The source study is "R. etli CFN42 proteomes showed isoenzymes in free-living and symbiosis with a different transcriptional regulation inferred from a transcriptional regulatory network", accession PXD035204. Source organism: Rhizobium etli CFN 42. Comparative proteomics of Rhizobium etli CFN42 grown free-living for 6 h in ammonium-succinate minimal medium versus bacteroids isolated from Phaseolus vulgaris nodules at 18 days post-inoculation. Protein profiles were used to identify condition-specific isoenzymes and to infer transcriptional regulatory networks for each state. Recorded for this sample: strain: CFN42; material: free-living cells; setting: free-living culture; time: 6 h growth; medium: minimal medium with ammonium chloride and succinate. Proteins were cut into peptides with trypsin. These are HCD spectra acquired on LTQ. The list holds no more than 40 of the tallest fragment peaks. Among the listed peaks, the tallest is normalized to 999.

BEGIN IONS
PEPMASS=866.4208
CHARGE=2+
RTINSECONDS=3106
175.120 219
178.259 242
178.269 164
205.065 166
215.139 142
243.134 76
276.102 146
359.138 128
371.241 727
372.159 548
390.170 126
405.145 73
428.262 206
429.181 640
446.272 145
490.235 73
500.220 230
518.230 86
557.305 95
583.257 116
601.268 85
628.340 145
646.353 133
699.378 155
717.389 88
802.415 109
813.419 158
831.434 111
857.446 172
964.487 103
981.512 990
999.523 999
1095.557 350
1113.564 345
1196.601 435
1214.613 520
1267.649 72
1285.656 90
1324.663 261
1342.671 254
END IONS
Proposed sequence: EIM(+15.99)GATNPANAAEGTIR, 0.99
Modified residues: oxidation on M3 | Chemical formula: C70H118N22O27S | Theoretical neutral mass: 1730.8257 Da | Precursor mass error: +0.7 ppm | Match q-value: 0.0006 | Source protein: Nucleoside diphosphate kinase (ndk, Q2KA61) | Location: 88-104 | Stretches of unproven order: E1-I2, P8-A9, A12-E13, G14-I16
Identified fragments:
175.120,y1
446.272,y4
646.353,y6
717.389,y7
831.434,y8
999.523,y10
1113.564,y11
1214.613,y12
1285.656,y13
1342.671,y14
243.134,b2
390.170,b3
518.230,b5
371.241,y3-H2O
428.262,y4-H2O
557.305,y5-H2O
628.340,y6-H2O
699.378,y7-H2O
813.419,y8-H2O
981.512,y10-H2O
1095.557,y11-H2O
1196.601,y12-H2O
1267.649,y13-H2O
1324.663,y14-H2O
372.159,b3-H2O
429.181,b4-H2O
500.220,b5-H2O
601.268,b6-H2O
215.139,a2
490.235,a5
205.065,int(M(+15.99)G)
276.102,int(M(+15.99)GA)